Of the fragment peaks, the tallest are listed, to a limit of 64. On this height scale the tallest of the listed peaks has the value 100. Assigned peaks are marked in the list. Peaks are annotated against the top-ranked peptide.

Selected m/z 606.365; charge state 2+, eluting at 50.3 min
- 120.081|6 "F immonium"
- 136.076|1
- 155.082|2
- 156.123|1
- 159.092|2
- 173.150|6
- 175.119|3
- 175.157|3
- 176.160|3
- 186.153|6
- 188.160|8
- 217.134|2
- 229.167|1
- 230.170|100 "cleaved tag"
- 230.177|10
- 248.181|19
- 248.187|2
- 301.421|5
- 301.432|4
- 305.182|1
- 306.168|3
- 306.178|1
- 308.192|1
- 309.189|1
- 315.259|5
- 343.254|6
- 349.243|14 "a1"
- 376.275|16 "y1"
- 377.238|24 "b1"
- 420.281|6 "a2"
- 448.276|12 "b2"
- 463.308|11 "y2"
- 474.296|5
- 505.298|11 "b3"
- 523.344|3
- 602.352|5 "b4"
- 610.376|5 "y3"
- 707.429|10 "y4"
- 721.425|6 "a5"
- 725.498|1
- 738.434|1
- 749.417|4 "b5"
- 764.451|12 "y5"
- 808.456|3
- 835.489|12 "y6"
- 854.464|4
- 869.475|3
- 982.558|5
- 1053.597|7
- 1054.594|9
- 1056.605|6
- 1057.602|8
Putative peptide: [TMT6plex]-FAGPFSK[TMT6plex]
Reliability: 99%
PTMs: a TMT 6/10/11-plex tag on the N-terminus and a TMT 6/10/11-plex tag on K7 | Intensity explained: 62% | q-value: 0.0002 | Protein match: Neurofibromin (Nf1, Q04690) | Location: 2716-2722 | Taxon: Mus musculus | Residues the ladder does not order: none

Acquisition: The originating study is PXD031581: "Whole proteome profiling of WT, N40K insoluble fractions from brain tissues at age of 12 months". Derived from Mus musculus. Proteolysis was carried out with trypsin. Acquired on Q Exactive HF with HCD.